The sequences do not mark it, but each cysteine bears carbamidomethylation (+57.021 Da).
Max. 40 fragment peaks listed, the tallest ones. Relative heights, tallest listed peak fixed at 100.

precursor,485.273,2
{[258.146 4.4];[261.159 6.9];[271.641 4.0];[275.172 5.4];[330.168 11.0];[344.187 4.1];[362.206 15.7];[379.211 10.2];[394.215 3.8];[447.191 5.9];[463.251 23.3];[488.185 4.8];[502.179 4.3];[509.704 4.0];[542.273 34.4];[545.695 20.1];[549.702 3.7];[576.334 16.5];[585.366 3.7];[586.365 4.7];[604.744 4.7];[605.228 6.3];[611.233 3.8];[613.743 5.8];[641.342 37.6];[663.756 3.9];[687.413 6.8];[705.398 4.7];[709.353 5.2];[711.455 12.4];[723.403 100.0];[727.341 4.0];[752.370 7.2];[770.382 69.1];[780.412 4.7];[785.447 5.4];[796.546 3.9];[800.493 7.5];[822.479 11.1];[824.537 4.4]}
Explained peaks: 258.146 -> y2-NH3, 275.172 -> y2, 344.187 -> y3-H2O, 362.206 -> y3, 394.215 -> b3, 463.251 -> y4, 576.334 -> y5, 705.398 -> y6-H2O, 723.403 -> y6, 822.479 -> y7
ID: FVFLTSQK (firm)
Mods: none | Formula: C47H72N10O12 | Intensity explained: 38% | Bonds covered: 6 of 7 | Source protein: Response regulator (MXAN_2050, Q1DAP4) | Residues: 80-87 | Organism: Myxococcus xanthus | Neutral mass: 968.531 Da | Specificity: one end was not made by the enzyme | Residues whose order the peaks leave open: Q7-K8

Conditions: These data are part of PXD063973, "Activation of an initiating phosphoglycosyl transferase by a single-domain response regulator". Taxonomy: Myxococcus xanthus DK 1622. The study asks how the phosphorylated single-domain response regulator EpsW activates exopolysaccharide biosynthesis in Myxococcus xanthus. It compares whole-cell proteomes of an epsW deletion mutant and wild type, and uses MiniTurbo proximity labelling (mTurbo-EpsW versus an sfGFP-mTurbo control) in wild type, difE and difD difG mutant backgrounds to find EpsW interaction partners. Conditions of this sample: strain: DK1622 background; material: cells. Digestion was done with trypsin. Setup: Orbitrap Exploris 480, HCD.